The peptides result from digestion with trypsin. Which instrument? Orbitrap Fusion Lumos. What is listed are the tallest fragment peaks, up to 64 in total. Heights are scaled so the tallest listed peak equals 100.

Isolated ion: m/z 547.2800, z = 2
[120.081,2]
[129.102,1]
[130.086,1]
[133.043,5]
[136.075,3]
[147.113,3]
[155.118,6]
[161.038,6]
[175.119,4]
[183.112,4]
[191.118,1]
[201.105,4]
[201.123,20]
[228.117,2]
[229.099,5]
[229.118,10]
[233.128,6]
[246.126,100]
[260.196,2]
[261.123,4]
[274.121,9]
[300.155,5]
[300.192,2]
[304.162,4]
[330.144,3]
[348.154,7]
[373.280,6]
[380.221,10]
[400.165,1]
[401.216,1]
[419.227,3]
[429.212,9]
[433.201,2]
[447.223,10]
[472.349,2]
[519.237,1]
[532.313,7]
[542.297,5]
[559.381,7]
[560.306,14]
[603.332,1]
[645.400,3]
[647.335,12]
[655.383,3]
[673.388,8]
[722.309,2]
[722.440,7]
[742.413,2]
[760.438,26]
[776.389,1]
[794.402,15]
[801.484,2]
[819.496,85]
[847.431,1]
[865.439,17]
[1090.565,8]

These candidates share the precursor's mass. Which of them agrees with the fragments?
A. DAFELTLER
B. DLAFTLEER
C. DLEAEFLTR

B

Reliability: high, 99%
Fragment annotation:
y1 +R 175.119
y2 +E 304.162
y3 +E 433.201
y5 +TL 647.335
y6 +F 794.402
y7 +A 865.439
b2 +DL 229.118
b3 +A 300.155
b4 +F 447.223
y6-H2O 776.389
y7-H2O 847.431
b4-H2O 429.212
a2 201.123
a4 419.227
imm(F) 120.081